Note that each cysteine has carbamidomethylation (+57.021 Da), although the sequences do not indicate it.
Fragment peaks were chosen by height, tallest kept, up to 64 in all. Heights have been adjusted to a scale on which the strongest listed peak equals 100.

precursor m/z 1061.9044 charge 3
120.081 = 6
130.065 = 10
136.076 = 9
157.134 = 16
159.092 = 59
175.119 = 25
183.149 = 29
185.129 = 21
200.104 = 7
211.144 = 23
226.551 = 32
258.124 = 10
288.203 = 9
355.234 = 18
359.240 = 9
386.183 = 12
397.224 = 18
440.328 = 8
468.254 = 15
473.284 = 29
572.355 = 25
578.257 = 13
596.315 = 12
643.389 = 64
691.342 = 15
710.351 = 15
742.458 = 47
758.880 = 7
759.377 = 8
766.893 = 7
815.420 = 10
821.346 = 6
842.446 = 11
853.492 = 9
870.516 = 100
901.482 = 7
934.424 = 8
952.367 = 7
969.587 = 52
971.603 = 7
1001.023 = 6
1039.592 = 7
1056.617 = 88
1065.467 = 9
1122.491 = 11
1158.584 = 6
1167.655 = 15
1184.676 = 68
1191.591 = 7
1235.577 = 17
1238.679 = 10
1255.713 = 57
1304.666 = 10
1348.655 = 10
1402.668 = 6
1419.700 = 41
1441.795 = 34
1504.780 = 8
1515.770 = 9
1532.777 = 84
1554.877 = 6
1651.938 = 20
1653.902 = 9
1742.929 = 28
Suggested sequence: ALLGLMNEPHDLDIPIWAQSVQVAVNAIR, high
Theoretical neutral mass: 3182.6910 Da
Matched intensity: 85%
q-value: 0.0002
Source protein: cellulase (FOMPIDRAFT_115275, S8EA11)
Residues the ladder does not order: A1-L2, L3-G4, L5-E8, P9-D11
Ion assignments:
- 157.134: a2
- 159.092: imm(W)
- 175.119: y1
- 183.149: internal IP-CO
- 185.129: b2
- 200.104: internal AQ
- 211.144: internal IP
- 258.124: internal WA
- 288.203: y2
- 355.234: b4
- 359.240: y3
- 386.183: internal WAQ
- 397.224: internal PIW
- 473.284: y4
- 572.355: y5
- 578.257: internal PHDLD
- 596.315: internal PIWAQ
- 643.389: y6
- 691.342: internal PHDLDI
- 710.351: b13^2+
- 742.458: y7
- 766.893: b14^2+
- 815.420: b15^2+
- 842.446: b8
- 853.492: y8-NH3
- 870.516: y8
- 969.587: y9
- 1039.592: y10-NH3
- 1056.617: y10
- 1167.655: y11-NH3
- 1184.676: y11
- 1191.591: b11
- 1238.679: y12-NH3
- 1255.713: y12
- 1304.666: b12
- 1402.668: b13-NH3
- 1419.700: b13
- 1441.795: y13
- 1504.780: a14
- 1532.777: b14
- 1554.877: y14
- 1651.938: y15
- 1742.929: b16

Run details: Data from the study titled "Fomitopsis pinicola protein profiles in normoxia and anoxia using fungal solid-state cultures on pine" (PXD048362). Sample from Fomitopsis pinicola. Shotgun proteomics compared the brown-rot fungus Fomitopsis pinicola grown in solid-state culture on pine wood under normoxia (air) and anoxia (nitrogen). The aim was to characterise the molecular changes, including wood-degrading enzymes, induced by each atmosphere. Protein cleavage by trypsin. Acquired on Orbitrap Exploris 480.